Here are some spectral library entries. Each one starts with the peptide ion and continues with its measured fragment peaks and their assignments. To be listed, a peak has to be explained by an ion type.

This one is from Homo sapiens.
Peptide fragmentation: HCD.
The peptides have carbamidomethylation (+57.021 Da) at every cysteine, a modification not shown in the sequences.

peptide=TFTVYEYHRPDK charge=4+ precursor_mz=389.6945
102.055   11.4 (imm. E)
110.072   24.7 (imm. H)
120.081   91.1 (imm. F)
129.102   20.3 (y1-H2O)
130.086   9.5 (y1-NH3)
136.076   93.2 (imm. Y)
147.113   17.0 (y1)
173.129   97.9 (TV-CO internal)
201.123   13.8 (TV internal)
221.129   100.0 (a2)
231.113   5.5 (b2-H2O)
249.124   14.7 (b2)
265.118   21.7 (YE-CO internal)
293.113   18.1 (YE internal)
301.130   5.3 (YH internal)
326.680   15.6 (y5++)
332.160   8.9 (b3-H2O)
359.192   11.4 (y3)
408.212   27.3 (y6++)
463.728   17.1 (y7-H2O++)
472.733   14.8 (y7++)
515.294   14.6 (y4)
545.757   5.4 (y8-NH3++)
554.265   60.2 (y8++)
603.799   13.5 (y9++)
652.353   19.9 (y5)
815.417   21.2 (y6)
944.459   9.7 (y7)
Est. probability: 99%

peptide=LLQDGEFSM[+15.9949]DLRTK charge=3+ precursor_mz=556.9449
101.070   18.2 (imm. Q)
102.054   7.7 (imm. E)
120.080   32.2 (imm. F)
129.101   9.4 (y1-H2O)
147.112   9.9 (y1)
187.070   8.5 (GE internal)
199.180   100.0 (a2)
227.175   25.2 (b2)
242.150   9.4 (LQ internal)
244.093   14.1 (QD internal)
302.097   7.3 (DGE internal)
507.259   17.6 (y8++)
517.347   22.4 (y4)
562.775   7.4 (y9-H2O++)
568.294   10.0 (y10-CH4SO++)
600.290   17.9 (y10++)
625.805   8.3 (y11-CH4SO++)
632.372   15.1 (y5)
657.803   40.3 (y11++)
689.836   10.0 (y12-CH4SO++)
712.832   25.6 (y12-H2O++)
713.321   69.1 (y12-NH3++)
721.831   44.5 (y12++)
778.376   15.6 (y13++)
779.409   15.1 (y6)
866.438   30.7 (y7)
1013.505   18.2 (y8)
1199.573   12.5 (y10)
1314.606   10.8 (y11)
Est. probability: 99%

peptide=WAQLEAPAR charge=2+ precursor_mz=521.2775
159.091   60.7 (imm. W)
175.119   22.9 (y1)
230.129   40.7 (a2)
258.123   31.6 (b2)
326.183   16.8 (y3-NH3)
343.208   36.6 (y3)
369.153   13.9 (b3-NH3)
383.714   34.5 (y7-H2O++)
386.182   28.3 (b3)
414.246   75.6 (y4)
543.288   77.7 (y5)
656.371   96.9 (y6)
766.415   15.7 (y7-H2O)
767.401   23.7 (y7-NH3)
784.429   100.0 (y7)
855.465   77.1 (y8)
Est. probability: 99%

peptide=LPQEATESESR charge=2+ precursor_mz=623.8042
175.121   6.1 (y1)
183.150   30.2 (a2)
198.125   7.9 (PQ-CO internal)
211.145   16.1 (b2)
226.120   66.8 (PQ internal)
262.152   72.8 (y2)
321.193   4.6 (b3-H2O)
355.163   38.6 (PQE internal)
391.192   7.0 (y3)
468.251   8.1 (b4)
478.229   45.0 (y4)
509.727   40.9 (y9-H2O++)
558.257   5.9 (y10-H2O++)
558.748   45.0 (y10-NH3++)
567.261   90.9 (y10++)
589.260   5.6 (y5-H2O)
607.276   25.6 (y5)
708.319   74.5 (y6)
761.347   4.9 (y7-H2O)
779.358   87.6 (y7)
890.393   17.7 (y8-H2O)
891.385   5.4 (y8-NH3)
908.399   100.0 (y8)
1018.453   6.7 (y9-H2O)
1019.430   37.0 (y9-NH3)
1036.461   56.9 (y9)
1133.505   14.7 (y10)
Est. probability: 99%